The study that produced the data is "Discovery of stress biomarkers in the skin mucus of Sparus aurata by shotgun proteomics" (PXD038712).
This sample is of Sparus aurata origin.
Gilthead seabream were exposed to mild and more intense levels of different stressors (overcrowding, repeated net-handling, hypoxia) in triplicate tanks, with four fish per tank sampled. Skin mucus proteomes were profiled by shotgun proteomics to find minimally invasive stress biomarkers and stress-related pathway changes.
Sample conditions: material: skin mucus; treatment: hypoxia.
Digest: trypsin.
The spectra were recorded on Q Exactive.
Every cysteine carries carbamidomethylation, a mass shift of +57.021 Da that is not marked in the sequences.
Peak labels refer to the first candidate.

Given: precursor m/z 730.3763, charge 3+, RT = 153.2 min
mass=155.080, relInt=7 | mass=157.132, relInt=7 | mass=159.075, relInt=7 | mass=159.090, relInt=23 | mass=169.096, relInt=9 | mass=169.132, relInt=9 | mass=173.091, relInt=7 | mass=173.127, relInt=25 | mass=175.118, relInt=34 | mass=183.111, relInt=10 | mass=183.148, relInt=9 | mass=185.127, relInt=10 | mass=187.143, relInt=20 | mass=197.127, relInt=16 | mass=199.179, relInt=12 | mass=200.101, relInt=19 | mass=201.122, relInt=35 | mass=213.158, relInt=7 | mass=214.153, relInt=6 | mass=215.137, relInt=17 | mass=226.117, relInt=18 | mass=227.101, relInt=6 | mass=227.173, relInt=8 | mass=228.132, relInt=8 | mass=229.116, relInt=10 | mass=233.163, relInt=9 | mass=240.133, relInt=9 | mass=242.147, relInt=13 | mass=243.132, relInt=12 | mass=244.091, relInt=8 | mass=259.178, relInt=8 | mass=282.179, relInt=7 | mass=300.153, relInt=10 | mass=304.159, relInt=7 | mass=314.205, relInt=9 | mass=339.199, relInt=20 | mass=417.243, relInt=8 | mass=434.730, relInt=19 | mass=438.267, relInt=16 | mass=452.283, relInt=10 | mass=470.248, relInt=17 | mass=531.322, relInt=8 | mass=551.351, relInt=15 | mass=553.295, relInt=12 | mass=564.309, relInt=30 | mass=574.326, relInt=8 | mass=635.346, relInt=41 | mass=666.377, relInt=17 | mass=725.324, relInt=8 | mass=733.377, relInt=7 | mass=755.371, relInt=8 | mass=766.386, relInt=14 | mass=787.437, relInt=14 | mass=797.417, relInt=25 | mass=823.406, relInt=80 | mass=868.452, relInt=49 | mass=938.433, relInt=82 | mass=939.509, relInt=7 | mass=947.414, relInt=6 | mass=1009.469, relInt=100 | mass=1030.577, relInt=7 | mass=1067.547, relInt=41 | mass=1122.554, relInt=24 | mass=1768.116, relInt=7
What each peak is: 175.118 (y1 +R), 304.159 (y2 +E), 417.243 (y3 +I), 564.309 (y4 +F), 635.346 (y5 +A), 766.386 (y6 +M), 823.406 (y7 +G), 938.433 (y8 +D), 1009.469 (y9 +A), 1122.554 (y10 +I), 339.199 (b3 +LPQ), 452.283 (b4 +L), 551.351 (b5 +V), 666.377 (b6 +D), 797.417 (b7 +M), 868.452 (b8 +A), 1067.547 (b10 +AQ), 183.148 (a2), 157.132 (internal-IA-CO), 185.127 (internal-IA), 200.101 (internal-AQ), 213.158 (internal-LV), 214.153 (internal-QL-CO), 215.137 (internal-IE-CO), 226.117 (internal-PQ), 242.147 (internal-QL), 243.132 (internal-IE), 244.091 (internal-ADG), 300.153 (internal-IAD), 438.267 (internal-PQLV), 553.295 (internal-PQLVD)
Proposed peptides:
1) LPQLVDMAAQIADGMAFIER: almost certain
Mods: none
Monoisotopic mass: 2188.1020 Da
Mass error: +2.3 ppm
Explained intensity: 67%
Bond coverage: 16 of 19
Species: Sparus aurata
Neutral mass: 2188.107 Da